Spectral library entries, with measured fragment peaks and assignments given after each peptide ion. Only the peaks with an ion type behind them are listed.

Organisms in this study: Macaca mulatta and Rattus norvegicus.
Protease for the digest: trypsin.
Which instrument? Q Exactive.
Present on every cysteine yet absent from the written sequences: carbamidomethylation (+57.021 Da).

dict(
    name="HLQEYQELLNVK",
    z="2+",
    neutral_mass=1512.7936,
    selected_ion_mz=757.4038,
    m_z=[110.071,129.102,130.086,136.075,147.112,223.154,228.134,242.149,246.180,251.149,258.107,292.128,341.216,343.196,360.223,361.195,371.190,379.207,421.171,464.709,473.305,508.249,521.251,534.253,586.390,671.312,715.434,748.391,799.370,826.460,843.491,911.392,928.412,1006.555,1024.472,1041.495,1135.598,1154.574,1245.637,1246.629,1263.652,1268.625,1367.679,1376.737],
    ab=[77,18,13,6,24,88,9,5,20,100,7,4,4,13,25,29,6,7,7,9,21,15,3,4,13,12,8,3,12,5,6,4,42,14,3,36,18,17,6,18,38,14,5,15],
    label=["imm(H)","y1-18","y1-17","imm(Y)","y1","a2","int(LN)","int(LQ)","y2","b2","int(QE)","int(YQ)","int(LLN)","y3-17","y3","b3-18","int(LQE)","b3","int(QEY)","b7^2+","y4","b4","b8^2+","int(LQEY)","y5","b5","y6","p-18^2+","b6","y7-17","y7","b7-17","b7","y8","b8-17","b8","y9","b9","y10-18","y10-17","y10","b10","b11","y11"]
)
Match probability: 99%

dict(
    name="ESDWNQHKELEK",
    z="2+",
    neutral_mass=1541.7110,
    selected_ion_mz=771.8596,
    m_z=[110.071,129.102,130.086,147.112,159.091,217.080,258.144,276.154,314.097,332.106,389.239,500.178,500.269,518.279,606.309,646.381,663.821,689.798,698.813,707.334,762.854,765.420,783.429,894.463,911.476,1025.548,1136.462,1154.469,1267.545,1378.601],
    ab=[24,100,33,51,41,8,41,29,14,17,16,5,13,25,24,17,9,5,13,11,44,5,28,9,11,18,10,8,10,5],
    label=["imm(H)","y1-18","y1-17","y1","imm(W)","b2","y2-18","y2","b3-18","b3","y3","b4-18","y4-18","y4","y9^2+","y5","y10^2+","b11-18^2+","b11^2+","y11^2+","p-18^2+","y6-18","y6","y7-17","y7","y8","b9-18","b9","b10","b11-18"]
)
Match probability: 99%